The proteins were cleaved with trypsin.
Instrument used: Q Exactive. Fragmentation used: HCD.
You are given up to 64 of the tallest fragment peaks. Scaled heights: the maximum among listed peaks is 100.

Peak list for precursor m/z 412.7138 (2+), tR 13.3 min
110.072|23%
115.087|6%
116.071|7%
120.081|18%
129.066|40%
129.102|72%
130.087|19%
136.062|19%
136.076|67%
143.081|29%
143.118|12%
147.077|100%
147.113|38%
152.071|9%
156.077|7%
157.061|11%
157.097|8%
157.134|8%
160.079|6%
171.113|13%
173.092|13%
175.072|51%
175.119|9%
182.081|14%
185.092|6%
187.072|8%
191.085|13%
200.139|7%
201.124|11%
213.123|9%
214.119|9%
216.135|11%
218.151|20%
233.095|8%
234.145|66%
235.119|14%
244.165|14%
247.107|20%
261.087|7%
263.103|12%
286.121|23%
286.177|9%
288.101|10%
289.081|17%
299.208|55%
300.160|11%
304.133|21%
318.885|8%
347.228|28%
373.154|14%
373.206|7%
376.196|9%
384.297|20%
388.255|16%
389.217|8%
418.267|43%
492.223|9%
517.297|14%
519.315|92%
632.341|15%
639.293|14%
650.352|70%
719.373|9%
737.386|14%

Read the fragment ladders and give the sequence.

At charge 2+, a precursor m/z of 412.7138 gives a neutral mass of 823.413 Da.

The y-ion series, read from the C-terminus, with a start of 19.018 (water plus a proton):
y1 147.113: +128.095 = K
y2 234.145: +87.032 = S
y3 347.228: +113.083 = L/I
y4 418.267: +71.039 = A
y5 519.315: +101.048 = T
y6 650.352: +131.037 = M
y7 737.386: +87.034 = S
Intact peptide (MH+) less the final y ion: 87.03 = S

The peptide comes out as SSMTALSK, calculated mass 823.411 Da. Telling L from I takes more than these masses.

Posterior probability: 0.99
Ions assigned:
129.10  y(1)-H2O
130.09  y(1)-NH3
147.08  a(2)
147.11  y(1)
157.06  b(2)-H2O
173.09  int. TA
175.07  b(2)
201.12  y(4)-NH3++
216.14  y(2)-H2O
233.10  int. MT
234.15  y(2)
286.12  int. MTA-H2O
286.18  int. TAL
288.10  b(3)-H2O
304.13  int. MTA
347.23  y(3)
373.21  int. TALS
418.27  y(4)
519.32  y(5)
632.34  y(6)-H2O
650.35  y(6)
719.37  y(7)-H2O
737.39  y(7)